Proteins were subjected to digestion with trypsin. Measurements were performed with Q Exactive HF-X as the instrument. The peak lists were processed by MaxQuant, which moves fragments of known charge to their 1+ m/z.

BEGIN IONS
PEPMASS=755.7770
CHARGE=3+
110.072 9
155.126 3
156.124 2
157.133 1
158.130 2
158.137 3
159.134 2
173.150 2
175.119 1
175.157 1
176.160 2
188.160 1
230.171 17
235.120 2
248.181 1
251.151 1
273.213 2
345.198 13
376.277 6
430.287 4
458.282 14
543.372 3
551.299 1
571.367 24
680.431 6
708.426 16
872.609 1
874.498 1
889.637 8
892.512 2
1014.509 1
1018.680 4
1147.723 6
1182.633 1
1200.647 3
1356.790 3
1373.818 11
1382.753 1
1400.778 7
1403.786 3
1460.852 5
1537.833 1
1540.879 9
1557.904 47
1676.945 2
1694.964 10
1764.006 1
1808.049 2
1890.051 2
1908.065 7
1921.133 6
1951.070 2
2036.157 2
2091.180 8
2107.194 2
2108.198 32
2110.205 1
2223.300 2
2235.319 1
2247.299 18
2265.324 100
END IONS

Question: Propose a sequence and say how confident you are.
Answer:
#1 [TMT6plex]-DLLHPSPEEEK[TMT6plex]RK[TMT6plex] (confident, 99%)

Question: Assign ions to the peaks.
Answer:
m/z 376.277: y1
m/z 889.637: y3
m/z 1018.680: y4
m/z 1147.723: y5
m/z 1373.818: y7
m/z 1460.852: y8
m/z 1557.904: y9
m/z 1694.964: y10
m/z 1808.049: y11
m/z 1921.133: y12
m/z 345.198: b1
m/z 458.282: b2
m/z 571.367: b3
m/z 708.426: b4
m/z 892.512: b6
m/z 1890.051: b12
m/z 872.609: y3-NH3
m/z 1356.790: y7-NH3
m/z 1540.879: y9-NH3
m/z 1676.945: y10-H2O
m/z 874.498: b6-H2O
m/z 430.287: a2
m/z 543.372: a3
m/z 680.431: a4
m/z 2265.324: precursor
m/z 235.120: internal-HP
m/z 251.151: internal-LH
m/z 110.072: immonium H
m/z 230.171: intact tag

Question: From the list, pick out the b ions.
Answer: b1, b2, b3, b4, b6 and b12.